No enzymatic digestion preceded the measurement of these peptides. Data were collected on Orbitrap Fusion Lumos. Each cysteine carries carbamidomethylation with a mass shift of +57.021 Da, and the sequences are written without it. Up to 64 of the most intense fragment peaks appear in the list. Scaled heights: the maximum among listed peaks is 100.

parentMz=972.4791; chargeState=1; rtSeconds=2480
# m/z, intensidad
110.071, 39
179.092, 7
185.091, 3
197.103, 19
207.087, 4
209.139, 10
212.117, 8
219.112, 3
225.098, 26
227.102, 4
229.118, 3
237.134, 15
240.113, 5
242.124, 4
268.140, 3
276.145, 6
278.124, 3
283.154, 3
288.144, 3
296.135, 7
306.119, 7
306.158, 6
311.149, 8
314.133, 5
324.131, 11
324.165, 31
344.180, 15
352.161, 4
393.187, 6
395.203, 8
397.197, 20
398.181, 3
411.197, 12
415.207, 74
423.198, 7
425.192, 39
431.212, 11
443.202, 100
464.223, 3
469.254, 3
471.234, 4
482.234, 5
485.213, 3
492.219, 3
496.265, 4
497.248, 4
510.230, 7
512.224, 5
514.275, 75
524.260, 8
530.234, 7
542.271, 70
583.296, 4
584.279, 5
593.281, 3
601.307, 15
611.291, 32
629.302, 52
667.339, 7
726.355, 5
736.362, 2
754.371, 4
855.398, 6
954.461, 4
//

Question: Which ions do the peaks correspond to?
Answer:
* 344.18 = y3 +PEV
* 431.21 = y4 +S
* 667.34 = y6 +HV
* 754.37 = y7 +S
* 219.11 = b2 +FA
* 443.20 = b4 +SH
* 542.27 = b5 +V
* 629.30 = b6 +S
* 726.36 = b7 +P
* 855.40 = b8 +E
* 229.12 = y2-18
* 736.36 = y7-18
* 425.19 = b4-18
* 524.26 = b5-18
* 611.29 = b6-18
* 415.21 = a4
* 514.28 = a5
* 601.31 = a6
* 954.46 = precursor-18
* 185.09 = SP internal
* 197.10 = SH-28 internal
* 207.09 = SH-18 internal
* 209.14 = HV-28 internal
* 225.10 = SH internal
* 227.10 = PE internal
* 237.13 = HV internal
* 278.12 = ASH-18 internal
* 296.14 = ASH internal
* 314.13 = SPE internal
* 324.17 = SHV internal
* 395.20 = ASHV internal
* 411.20 = SHVS internal
* 110.07 = imm. H

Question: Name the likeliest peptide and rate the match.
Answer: FASHVSPEV
Chance of being right: 0.99
Alternatives: none